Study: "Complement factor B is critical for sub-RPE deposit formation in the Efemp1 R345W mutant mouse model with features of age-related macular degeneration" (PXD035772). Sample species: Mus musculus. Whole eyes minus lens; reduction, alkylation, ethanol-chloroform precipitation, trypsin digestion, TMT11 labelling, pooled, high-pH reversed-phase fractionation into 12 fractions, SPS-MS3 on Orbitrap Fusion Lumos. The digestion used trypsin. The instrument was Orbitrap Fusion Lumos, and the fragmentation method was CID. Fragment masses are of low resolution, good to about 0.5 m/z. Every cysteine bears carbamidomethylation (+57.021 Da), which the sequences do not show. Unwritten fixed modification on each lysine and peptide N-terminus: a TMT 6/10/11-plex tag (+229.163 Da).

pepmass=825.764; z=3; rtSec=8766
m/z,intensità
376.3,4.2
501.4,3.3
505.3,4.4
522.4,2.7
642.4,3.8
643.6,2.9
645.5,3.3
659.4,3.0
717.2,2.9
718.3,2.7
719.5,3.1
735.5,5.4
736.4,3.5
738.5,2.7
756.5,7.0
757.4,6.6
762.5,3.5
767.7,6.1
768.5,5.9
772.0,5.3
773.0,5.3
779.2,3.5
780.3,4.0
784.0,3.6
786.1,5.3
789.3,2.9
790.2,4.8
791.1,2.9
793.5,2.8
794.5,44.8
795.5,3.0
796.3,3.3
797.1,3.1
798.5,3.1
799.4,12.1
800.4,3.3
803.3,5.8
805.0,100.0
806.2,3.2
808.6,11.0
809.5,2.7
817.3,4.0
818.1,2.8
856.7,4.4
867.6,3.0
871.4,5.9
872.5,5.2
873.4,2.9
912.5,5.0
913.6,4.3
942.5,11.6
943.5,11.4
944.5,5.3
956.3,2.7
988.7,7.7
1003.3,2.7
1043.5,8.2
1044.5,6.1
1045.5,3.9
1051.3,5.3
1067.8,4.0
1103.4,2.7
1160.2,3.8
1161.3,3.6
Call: ISAPSADAPM[Oxidation]FVMGVNHEK (prob. 0.75) or ISAPSADAP[Oxidation]MFVMGVNHEK (prob. 0.20)
Observed mass: 2474.270 Da
Ions assigned (top candidate):
ion	m/z
y(1)	376.3
y(2)	505.3
y(6)	912.5
y(7)	1043.5
b(3)	501.4
b(7)	871.4
b(8)	942.5
y(7) isotope	1044.5